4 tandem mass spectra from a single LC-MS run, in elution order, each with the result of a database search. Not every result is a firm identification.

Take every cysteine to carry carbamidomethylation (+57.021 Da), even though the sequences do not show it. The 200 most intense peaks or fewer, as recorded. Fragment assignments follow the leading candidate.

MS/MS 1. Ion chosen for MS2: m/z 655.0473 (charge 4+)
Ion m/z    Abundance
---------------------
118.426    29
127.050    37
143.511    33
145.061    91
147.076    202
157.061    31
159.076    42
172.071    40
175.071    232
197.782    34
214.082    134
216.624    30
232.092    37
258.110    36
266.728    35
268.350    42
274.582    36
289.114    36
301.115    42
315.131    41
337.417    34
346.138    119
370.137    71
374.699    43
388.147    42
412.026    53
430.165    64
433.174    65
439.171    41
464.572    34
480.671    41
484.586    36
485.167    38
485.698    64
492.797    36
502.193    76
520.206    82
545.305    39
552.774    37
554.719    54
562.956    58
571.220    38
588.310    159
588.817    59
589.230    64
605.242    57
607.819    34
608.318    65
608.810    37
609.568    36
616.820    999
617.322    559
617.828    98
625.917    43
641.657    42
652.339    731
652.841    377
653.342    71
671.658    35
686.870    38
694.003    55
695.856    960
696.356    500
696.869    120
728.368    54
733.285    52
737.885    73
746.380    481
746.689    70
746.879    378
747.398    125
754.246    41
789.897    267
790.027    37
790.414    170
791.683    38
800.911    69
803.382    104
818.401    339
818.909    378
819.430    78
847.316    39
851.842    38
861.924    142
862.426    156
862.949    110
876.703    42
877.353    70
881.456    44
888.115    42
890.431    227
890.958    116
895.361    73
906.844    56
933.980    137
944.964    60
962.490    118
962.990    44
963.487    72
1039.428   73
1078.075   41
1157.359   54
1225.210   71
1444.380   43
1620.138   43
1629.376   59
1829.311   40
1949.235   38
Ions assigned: {"588.310": "y11 2+", "616.820": "y12 2+ +G", "652.339": "y13 2+ +A", "695.856": "y14 2+ +S", "746.380": "y15 2+ +T", "789.897": "y16 2+ +S", "818.401": "y17 2+ +G", "861.924": "y18 2+ +S", "890.431": "y19 2+ +G", "175.071": "b2 +SS", "232.092": "b3 +G", "346.138": "b4 +N", "520.206": "b6 +SS", "607.819": "y12-H2O 2+", "157.061": "b2-H2O", "214.082": "b3-H2O", "502.193": "b6-H2O", "147.076": "a2", "127.050": "int(SG-H2O)", "145.061": "int(SG)", "159.076": "int(SA)", "172.071": "int(GN)", "289.114": "int(NSS)", "588.817": "y11 2+ isotope", "617.322": "y12 2+ isotope", "617.828": "y12 2+ 2nd isotope", "652.841": "y13 2+ isotope", "653.342": "y13 2+ 2nd isotope", "696.356": "y14 2+ isotope", "746.879": "y15 2+ isotope", "818.909": "y17 2+ isotope", "862.426": "y18 2+ isotope"}
Match: SSGNSSSSGSGSGSTSAGSSSPGARRETK (confidence 99%)
Bond coverage: 13 of 28

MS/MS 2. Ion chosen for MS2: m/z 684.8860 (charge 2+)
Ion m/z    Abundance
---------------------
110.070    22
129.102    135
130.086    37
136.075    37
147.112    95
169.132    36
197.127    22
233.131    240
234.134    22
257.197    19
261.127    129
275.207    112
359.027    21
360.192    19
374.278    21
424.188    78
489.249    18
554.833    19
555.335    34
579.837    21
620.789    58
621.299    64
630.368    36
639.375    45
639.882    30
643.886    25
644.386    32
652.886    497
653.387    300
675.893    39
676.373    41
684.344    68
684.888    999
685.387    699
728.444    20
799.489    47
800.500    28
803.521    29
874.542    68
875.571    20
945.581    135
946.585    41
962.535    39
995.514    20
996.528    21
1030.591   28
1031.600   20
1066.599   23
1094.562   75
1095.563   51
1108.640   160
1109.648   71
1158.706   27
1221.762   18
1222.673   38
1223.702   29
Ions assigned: {"147.112": "y1 +K", "275.207": "y2 +K", "374.278": "y3 +V", "803.521": "y7", "874.542": "y8 +A", "945.581": "y9 +A", "1108.640": "y10 +Y", "554.833": "y10 2+", "261.127": "b2 +M[Oxidation]L", "424.188": "b3 +Y", "995.514": "b9", "1094.562": "b10 +V", "1222.673": "b11 +K", "129.102": "y1-H2O", "130.086": "y1-NH3", "257.197": "y2-H2O", "197.127": "b2-CH4SO", "360.192": "b3-CH4SO", "489.249": "b9-H2O 2+", "233.131": "a2", "652.886": "prec-CH4SO 2+", "675.893": "prec-H2O 2+", "676.373": "prec-NH3 2+", "684.888": "prec 2+", "136.075": "imm. Y", "234.134": "a2 isotope", "653.387": "prec-CH4SO 2+ isotope", "685.387": "prec 2+ isotope", "946.585": "y9 isotope", "1095.563": "b10 isotope", "1109.648": "y10 isotope"}
Match: M[Oxidation]LYAATRATVKK (confidence 99%)
Bond coverage: 7 of 11

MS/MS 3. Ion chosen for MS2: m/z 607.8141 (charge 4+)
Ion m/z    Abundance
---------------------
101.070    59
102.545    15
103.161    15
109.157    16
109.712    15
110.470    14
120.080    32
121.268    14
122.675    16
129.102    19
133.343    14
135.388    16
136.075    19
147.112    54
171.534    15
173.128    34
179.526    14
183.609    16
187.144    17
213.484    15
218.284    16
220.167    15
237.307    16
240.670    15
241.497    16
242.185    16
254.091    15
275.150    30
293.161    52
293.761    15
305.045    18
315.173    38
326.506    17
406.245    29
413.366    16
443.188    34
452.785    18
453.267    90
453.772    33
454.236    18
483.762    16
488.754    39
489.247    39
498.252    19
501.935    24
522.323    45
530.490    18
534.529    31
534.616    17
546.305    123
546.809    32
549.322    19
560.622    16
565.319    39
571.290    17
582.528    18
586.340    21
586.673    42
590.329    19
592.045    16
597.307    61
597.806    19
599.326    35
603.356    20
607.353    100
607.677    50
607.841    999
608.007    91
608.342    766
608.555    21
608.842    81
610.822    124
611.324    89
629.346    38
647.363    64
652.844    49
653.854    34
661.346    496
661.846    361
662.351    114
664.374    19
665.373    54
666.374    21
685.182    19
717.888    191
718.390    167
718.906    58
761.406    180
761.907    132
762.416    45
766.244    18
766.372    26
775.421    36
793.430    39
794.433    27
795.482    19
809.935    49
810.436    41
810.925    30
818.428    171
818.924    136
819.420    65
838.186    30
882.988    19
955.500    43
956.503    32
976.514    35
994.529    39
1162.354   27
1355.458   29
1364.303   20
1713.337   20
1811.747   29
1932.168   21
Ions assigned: {"147.112": "y1 +K", "453.267": "y7 2+", "546.305": "y9 2+ +AD", "610.822": "y10 2+ +E", "661.346": "y11 2+ +T", "717.888": "y12 2+ +L", "761.406": "y13 2+ +S", "818.428": "y14 2+ +N", "293.161": "b2 +[Acetyl]-LH", "406.245": "b3 +L", "665.373": "b6 +GTT", "793.430": "b7 +Q", "454.236": "b8 2+ +N", "129.102": "y1-H2O", "652.844": "y11-NH3 2+", "275.150": "b2-H2O", "647.363": "b6-H2O", "775.421": "b7-H2O", "488.754": "b9-H2O 2+", "489.247": "b9-NH3 2+", "101.070": "imm. Q", "120.080": "imm. F", "453.772": "y7 2+ isotope", "546.809": "y9 2+ isotope", "611.324": "y10 2+ isotope", "661.846": "y11 2+ isotope", "662.351": "y11 2+ 2nd isotope", "666.374": "b6 isotope", "718.390": "y12 2+ isotope", "761.907": "y13 2+ isotope", "762.416": "y13 2+ 2nd isotope", "794.433": "b7 isotope", "818.924": "y14 2+ isotope", "819.420": "y14 2+ 2nd isotope"}
Match: [Acetyl]-LHLGTTQNSLTEADFRELGRK (confidence 90%)
Bond coverage: 11 of 20

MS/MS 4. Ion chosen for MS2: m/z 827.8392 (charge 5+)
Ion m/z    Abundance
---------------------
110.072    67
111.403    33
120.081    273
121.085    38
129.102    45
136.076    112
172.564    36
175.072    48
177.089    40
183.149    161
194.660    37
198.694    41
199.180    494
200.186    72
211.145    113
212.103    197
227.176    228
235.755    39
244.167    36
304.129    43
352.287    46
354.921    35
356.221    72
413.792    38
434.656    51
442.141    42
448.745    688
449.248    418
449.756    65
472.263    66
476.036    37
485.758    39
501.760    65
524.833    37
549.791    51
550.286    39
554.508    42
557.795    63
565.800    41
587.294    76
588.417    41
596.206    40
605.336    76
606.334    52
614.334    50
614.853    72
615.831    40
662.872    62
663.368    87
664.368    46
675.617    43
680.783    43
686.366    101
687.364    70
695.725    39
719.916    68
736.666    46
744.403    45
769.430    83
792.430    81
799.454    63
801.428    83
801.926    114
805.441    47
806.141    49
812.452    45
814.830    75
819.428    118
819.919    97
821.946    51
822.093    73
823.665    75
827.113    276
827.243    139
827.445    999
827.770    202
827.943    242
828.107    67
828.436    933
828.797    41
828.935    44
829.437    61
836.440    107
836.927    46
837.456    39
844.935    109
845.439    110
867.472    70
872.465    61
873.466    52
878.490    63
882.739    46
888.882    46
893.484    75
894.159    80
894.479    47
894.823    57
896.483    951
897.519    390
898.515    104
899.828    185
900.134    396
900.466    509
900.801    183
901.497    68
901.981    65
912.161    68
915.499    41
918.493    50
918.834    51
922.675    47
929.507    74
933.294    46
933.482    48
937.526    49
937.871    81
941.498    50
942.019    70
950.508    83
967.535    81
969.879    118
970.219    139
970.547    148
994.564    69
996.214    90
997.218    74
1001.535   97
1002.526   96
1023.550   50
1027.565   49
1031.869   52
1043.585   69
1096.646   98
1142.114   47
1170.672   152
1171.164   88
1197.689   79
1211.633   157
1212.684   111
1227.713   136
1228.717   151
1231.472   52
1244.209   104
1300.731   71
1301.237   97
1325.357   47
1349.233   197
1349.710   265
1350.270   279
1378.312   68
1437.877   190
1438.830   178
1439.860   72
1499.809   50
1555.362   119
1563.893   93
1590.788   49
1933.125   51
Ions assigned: {"472.263": "y4", "896.483": "y8", "448.745": "y8 2+", "1211.633": "y11 +DSL", "1349.710": "y24 2+", "900.134": "y24 3+", "227.176": "b2 +LL", "356.221": "b3 +E", "1027.565": "b9", "557.795": "b10 2+ +S", "614.334": "b11 2+ +L", "662.872": "b12 2+ +P", "1349.233": "b24 2+", "899.828": "b24 3+", "129.102": "y1-H2O", "878.490": "y8-H2O", "605.336": "b11-H2O 2+", "933.482": "b17-H2O 2+", "199.180": "a2", "110.072": "imm. H", "120.081": "imm. F", "121.085": "imm. F isotope", "200.186": "a2 isotope", "449.248": "y8 2+ isotope", "663.368": "b12 2+ isotope", "900.466": "y24 3+ isotope", "900.801": "y24 3+ 2nd isotope"}
Match: LLEGEESRISLPLPN[Deamidated]FSSLNLRETNLDSLPLVDTHSK (confidence 20%); else LLEGEESRISLPLPNFSSLN[Deamidated]LRETNLDSLPLVDTHSK (confidence 20%); else LLEGEESRISLPLPNFSSLNLRETNLDSLPLVDTHSK picked at isotope +1 (confidence 10%); else LLEGEESRISLPLPNFSSLNLRETN[Deamidated]LDSLPLVDTHSK (confidence 10%); else anything else (confidence 40%)

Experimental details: The sample material stems from Homo sapiens. The peptides come from proteins digested with trypsin. Which fragmentation method? HCD.